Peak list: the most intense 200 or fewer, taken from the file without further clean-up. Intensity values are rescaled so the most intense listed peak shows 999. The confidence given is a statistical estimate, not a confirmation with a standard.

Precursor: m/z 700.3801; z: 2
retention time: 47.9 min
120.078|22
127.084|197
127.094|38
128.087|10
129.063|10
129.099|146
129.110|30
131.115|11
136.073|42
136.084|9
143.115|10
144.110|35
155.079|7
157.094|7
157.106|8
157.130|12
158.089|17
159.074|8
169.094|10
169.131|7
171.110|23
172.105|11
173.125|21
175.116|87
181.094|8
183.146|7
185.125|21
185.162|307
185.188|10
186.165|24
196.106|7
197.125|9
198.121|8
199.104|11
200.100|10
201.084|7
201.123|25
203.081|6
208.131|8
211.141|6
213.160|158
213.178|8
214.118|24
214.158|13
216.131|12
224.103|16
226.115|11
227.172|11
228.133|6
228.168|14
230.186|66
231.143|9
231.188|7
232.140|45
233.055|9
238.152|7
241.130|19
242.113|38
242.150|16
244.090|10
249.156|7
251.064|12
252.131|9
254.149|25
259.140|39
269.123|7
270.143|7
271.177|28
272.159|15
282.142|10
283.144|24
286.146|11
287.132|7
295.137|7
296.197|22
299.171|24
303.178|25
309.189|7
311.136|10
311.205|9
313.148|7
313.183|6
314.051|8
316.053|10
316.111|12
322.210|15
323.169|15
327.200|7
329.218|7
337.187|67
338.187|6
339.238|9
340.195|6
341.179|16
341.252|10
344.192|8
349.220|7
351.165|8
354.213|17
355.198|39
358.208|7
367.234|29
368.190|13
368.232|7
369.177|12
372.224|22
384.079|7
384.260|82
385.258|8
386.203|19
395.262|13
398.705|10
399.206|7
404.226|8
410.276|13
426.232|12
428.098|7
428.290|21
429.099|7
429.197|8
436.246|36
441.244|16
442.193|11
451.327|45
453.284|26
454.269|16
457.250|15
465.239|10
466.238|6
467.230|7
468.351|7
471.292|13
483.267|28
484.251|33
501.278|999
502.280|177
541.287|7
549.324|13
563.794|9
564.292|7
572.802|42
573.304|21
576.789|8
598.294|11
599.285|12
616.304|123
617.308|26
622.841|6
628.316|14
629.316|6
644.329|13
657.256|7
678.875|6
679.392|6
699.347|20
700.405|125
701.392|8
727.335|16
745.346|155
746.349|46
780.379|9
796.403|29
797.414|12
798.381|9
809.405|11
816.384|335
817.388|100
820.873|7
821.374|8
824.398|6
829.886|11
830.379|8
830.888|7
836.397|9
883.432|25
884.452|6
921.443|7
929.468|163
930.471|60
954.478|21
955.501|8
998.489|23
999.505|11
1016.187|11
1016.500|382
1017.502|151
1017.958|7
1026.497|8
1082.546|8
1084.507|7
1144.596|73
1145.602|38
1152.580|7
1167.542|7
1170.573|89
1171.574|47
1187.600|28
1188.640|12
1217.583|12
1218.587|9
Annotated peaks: 232.140 (y2 +GR), 303.178 (y3 +A), 404.226 (y4 +T), 501.278 (y5 +P), 616.304 (y6 +D), 745.346 (y7 +E), 816.384 (y8 +A), 929.468 (y9 +L), 465.239 (y9++), 1016.500 (y10 +S), 1187.600 (y11 +K[+43.0058]), 213.160 (b2 +LV), 384.260 (b3 +K[+43.0058]), 471.292 (b4 +S), 483.267 (y5-H2O), 484.251 (y5-NH3), 598.294 (y6-H2O), 727.335 (y7-H2O), 798.381 (y8-H2O), 998.489 (y10-H2O), 1170.573 (y11-NH3), 367.234 (b3-NH3), 453.284 (b4-H2O), 454.269 (b4-NH3), 441.244 (b8-H2O++), 201.123 (int(SL)), 231.143 (int(K[+43.0058]S-CO)), 241.130 (int(K[+43.0058]S-H2O)), 254.149 (int(SLA-H2O)), 259.140 (int(K[+43.0058]S)), 270.143 (int(PTA)), 271.177 (int(VK[+43.0058])), 272.159 (int(SLA)), 316.111 (int(AED)), 340.195 (int(VK[+43.0058]S-H2O)), 354.213 (int(K[+43.0058]SL-H2O)), 358.208 (int(VK[+43.0058]S)), 372.224 (int(K[+43.0058]SL)), 429.197 (int(LAED)), 502.280 (y5 isotope), 617.308 (y6 isotope), 746.349 (y7 isotope), 817.388 (y8 isotope), 930.471 (y9 isotope), 1017.502 (y10 isotope), 1171.574 (y11-NH3 isotope)
Suggested sequence: LVK[+43.0058]SLAEDPTAGR
Conf.: good
Other contenders: none
Modified residues: carbamylation on K3
Formula: C59H102N18O21
Monoisotopic mass: 1398.7467 Da
Share of listed intensity explained: 56%
Bond coverage: 10 of 12
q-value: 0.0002
Source protein: Uncharacterized protein (PTSG_09777, F2UP12)
Location: 18-30
Order taken from the database: L1-V2, G12-R13

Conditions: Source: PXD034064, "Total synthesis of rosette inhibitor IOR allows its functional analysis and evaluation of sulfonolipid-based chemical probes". Peptides were generated by digestion with trypsin.